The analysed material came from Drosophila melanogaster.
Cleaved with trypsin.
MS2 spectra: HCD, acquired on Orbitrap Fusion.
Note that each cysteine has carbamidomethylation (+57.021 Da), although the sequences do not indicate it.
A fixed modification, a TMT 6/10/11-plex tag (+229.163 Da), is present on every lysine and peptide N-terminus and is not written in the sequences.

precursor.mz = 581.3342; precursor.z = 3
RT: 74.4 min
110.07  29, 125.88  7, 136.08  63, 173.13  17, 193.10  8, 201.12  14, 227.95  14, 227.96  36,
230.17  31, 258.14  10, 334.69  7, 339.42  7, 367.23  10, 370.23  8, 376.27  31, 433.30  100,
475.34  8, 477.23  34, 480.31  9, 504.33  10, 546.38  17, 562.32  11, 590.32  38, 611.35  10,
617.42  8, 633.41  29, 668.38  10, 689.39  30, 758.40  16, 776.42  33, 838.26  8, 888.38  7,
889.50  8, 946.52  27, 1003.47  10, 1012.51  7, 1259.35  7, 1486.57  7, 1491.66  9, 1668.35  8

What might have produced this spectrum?
  SCLVSLGYSIGK, 99%

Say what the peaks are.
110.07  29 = unknown, 125.88  7 = unknown, 136.08  63 = imm. Y, 173.13  17 = int(SL-CO), 193.10  8 = unknown, 201.12  14 = int(SL), 227.95  14 = unknown, 227.96  36 = unknown,
230.17  31 = whole tag, 258.14  10 = int(SLG), 334.69  7 = unknown, 339.42  7 = unknown, 367.23  10 = unknown, 370.23  8 = unknown, 376.27  31 = y1, 433.30  100 = y2,
475.34  8 = unknown, 477.23  34 = b2, 480.31  9 = unknown, 504.33  10 = unknown, 546.38  17 = y3, 562.32  11 = a3, 590.32  38 = b3, 611.35  10 = unknown,
617.42  8 = unknown, 633.41  29 = y4, 668.38  10 = unknown, 689.39  30 = b4, 758.40  16 = b5-H2O, 776.42  33 = b5, 838.26  8 = unknown, 888.38  7 = unknown,
889.50  8 = b6, 946.52  27 = b7, 1003.47  10 = unknown, 1012.51  7 = unknown, 1259.35  7 = unknown, 1486.57  7 = unknown, 1491.66  9 = unknown, 1668.35  8 = unknown

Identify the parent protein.
Alpha-actinin, sarcomeric (Actn, P18091), residues 805 to 816.

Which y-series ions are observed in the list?
y1, y2, y3 and y4.

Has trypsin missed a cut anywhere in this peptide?
There are none.

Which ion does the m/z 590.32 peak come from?
m/z 590.32 is b3: the first 3 residues (SCL), charge 1+.